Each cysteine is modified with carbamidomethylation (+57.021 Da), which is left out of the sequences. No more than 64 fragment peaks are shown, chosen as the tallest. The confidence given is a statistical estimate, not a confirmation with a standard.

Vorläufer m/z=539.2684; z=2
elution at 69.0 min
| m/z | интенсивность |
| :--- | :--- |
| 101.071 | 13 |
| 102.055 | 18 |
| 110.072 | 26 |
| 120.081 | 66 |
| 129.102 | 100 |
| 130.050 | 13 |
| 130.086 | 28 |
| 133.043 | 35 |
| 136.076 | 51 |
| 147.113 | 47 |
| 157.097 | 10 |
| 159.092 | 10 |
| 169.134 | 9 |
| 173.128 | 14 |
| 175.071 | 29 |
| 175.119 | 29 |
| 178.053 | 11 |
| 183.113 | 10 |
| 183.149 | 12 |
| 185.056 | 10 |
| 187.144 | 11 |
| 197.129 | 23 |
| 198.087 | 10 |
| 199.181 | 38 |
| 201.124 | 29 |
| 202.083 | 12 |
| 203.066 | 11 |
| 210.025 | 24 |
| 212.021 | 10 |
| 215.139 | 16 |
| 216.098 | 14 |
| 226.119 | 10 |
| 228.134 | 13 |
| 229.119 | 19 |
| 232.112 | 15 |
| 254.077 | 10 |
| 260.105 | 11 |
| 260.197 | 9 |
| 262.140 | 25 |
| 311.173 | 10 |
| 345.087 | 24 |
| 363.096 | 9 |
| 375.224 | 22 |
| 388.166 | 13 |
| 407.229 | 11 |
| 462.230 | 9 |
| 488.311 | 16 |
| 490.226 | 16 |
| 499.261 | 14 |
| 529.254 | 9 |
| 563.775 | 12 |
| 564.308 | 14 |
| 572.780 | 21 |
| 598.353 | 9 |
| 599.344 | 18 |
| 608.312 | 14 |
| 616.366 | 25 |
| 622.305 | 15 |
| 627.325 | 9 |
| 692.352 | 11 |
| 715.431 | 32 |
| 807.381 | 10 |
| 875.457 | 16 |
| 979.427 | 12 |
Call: DSCVQLLDK
Match confidence: 99%
Alternatives: n/a
PTMs: only the fixed ones
Elemental formula: C44H76N12O17S
Error: +4.7 ppm
Cleavages seen: 7 of 8
Source protein: PB1 domain-containing protein (DPMN_051211, A0A9D4CJ14)
Precursor neutral mass: 1076.522 Da
Order not fixed by the main ion series: D1-S2
Fragment annotation: y1 (147.113), y2 (262.140), y3 (375.224), y4 (488.311), y5 (616.366), y6 (715.431), y7 (875.457), b2 (203.066), b3 (363.096), y1-H2O (129.102), y1-NH3 (130.086), y5-H2O (598.353), y5-NH3 (599.344), b2-H2O (185.056), b3-H2O (345.087), a2 (175.071), CVQ internal (388.166), Imm-Q (101.071), Imm-C(cam) (133.043)

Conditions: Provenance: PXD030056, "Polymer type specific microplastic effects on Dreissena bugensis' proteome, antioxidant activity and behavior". The sample under study is from Dreissena rostriformis bugensis. Sample conditions: material: digestive gland. Enzyme used for proteolysis: trypsin. MS used: Q Exactive HF-X.